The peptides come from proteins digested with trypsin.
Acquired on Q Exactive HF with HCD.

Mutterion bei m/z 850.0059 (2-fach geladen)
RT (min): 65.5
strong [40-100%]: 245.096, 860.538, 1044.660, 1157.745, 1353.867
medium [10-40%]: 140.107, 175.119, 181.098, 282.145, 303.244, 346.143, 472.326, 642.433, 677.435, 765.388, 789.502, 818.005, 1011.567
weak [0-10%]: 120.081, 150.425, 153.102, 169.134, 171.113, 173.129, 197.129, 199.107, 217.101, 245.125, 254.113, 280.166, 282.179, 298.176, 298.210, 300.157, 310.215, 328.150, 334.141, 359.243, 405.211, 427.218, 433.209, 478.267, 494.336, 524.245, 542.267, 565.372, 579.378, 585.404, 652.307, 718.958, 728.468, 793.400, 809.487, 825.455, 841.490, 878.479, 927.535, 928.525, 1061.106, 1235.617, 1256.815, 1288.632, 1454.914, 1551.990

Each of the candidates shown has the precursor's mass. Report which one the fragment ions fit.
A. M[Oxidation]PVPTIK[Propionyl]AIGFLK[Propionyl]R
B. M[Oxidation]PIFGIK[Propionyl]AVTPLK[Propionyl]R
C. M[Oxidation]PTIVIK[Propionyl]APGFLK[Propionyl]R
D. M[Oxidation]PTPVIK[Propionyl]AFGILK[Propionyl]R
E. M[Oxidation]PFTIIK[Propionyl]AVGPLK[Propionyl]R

Pick D, M[Oxidation]PTPVIK[Propionyl]AFGILK[Propionyl]R.

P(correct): 90%
Assigned peaks: immonium F at 120.081, internal-PV-CO at 169.134, internal-GI at 171.113, y1 at 175.119, b2-CH4SO at 181.098, internal-PV at 197.129, internal-PT at 199.107, a2 at 217.101, b2 at 245.096, internal-TPV-H2O at 280.166, b3-CH4SO at 282.145, internal-TPV at 298.176, internal-PVI at 310.215, b3 at 346.143, y2 at 359.243, y3 at 472.326, b5-CH4SO at 478.267, internal-PVIK[Propionyl] at 494.336, b5 at 542.267, internal-PVIK[Propionyl]A at 565.372, y9²⁺ at 579.378, y4 at 585.404, y5 at 642.433, y11²⁺ at 677.435, y12-H2O²⁺ at 718.958, y6 at 789.502, precursor-CH4SO²⁺ at 818.005, precursor-NH3²⁺ at 841.490, y7 at 860.538, y8 at 1044.660, y9 at 1157.745, y10 at 1256.815, y11 at 1353.867, y12 at 1454.914